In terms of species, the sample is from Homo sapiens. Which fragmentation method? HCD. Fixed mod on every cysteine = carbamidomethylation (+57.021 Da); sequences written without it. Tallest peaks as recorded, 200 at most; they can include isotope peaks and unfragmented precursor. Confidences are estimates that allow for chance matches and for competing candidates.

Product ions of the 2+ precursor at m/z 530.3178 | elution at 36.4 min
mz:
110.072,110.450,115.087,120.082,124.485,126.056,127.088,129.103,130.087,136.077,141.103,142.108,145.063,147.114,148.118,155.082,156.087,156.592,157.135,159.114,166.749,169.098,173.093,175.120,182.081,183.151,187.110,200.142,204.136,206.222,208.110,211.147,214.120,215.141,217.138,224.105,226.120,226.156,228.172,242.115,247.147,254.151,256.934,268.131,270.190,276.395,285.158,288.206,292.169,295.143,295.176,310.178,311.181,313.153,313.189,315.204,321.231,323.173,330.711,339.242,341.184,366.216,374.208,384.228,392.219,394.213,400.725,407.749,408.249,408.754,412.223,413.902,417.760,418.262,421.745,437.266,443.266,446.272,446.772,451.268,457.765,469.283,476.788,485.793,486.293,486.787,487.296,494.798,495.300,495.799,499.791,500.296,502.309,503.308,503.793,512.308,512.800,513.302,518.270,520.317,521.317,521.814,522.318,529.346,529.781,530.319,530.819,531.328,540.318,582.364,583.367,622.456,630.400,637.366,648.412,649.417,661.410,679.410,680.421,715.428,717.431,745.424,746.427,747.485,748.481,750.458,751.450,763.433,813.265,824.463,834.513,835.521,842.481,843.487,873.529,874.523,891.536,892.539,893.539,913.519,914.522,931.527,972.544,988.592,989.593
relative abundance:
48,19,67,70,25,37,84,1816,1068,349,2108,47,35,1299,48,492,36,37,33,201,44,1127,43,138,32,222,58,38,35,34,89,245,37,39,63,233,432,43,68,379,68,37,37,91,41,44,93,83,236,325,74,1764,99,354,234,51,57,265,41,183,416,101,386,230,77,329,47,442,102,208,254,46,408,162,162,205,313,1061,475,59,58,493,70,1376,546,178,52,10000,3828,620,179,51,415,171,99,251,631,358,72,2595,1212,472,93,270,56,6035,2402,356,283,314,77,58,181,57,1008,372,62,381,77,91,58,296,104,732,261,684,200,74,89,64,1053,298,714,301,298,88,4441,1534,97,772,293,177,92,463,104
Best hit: APGSVKPIYK
Probability correct: 99%
Molecular formula: C50H82N12O13 | Monoisotopic mass: 1058.6124 Da | Precursor mass error: +8.1 ppm | Share of listed intensity explained: 86% | From protein: Large ribosomal subunit protein mL66 (MRPS18A, Q9NVS2) | Protein positions: 155-164
Fragment matches: y1 at 147.114; y2 at 310.178; y4 at 520.317; y5 at 648.412; y6 at 747.485; y7 at 834.513; y7++ at 417.760; y8 at 891.536; y8++ at 446.272; y9 at 988.592; y9++ at 494.798; b2 at 169.098; b3 at 226.120; b4 at 313.153; b5 at 412.223; b6 at 540.318; b7 at 637.366; b8 at 750.458; b9 at 913.519; y1-H2O at 129.103; y1-NH3 at 130.087; y2-H2O at 292.169; y4-H2O at 502.309; y8-H2O at 873.529; y8-H2O++ at 437.266; y9-H2O++ at 485.793; b3-H2O at 208.110; b4-H2O at 295.143; b5-H2O at 394.213; a2 at 141.103; a4 at 285.158; a5 at 384.228; parent++ at 530.319; PG-CO internal at 127.088; GS internal at 145.063; PG internal at 155.082; SV-CO internal at 159.114; PI-CO internal at 183.151; SV internal at 187.110; PI internal at 211.147; PGS-H2O internal at 224.105; KP internal at 226.156; VK internal at 228.172; PGS internal at 242.115; SVK internal at 315.204; KPI internal at 339.242; PGSV internal at 341.184; PIY internal at 374.208; PGSVK internal at 469.283; imm Y at 136.077; a2 13C at 142.108; y1 13C at 148.118; PG internal 13C at 156.087; y2 13C at 311.181; y7++ 13C at 418.262; y8++ 13C at 446.772; y9-H2O++ 13C at 486.293; y9++ 13C at 495.300; y9++ 13C2 at 495.799; y4-H2O 13C at 503.308; y4 13C at 521.317; y4 13C2 at 522.318; parent++ 13C at 530.819; y5 13C at 649.417; y6 13C at 748.481; y7 13C at 835.521; y8 13C at 892.539; y8 13C2 at 893.539; b9 13C at 914.522; y9 13C at 989.593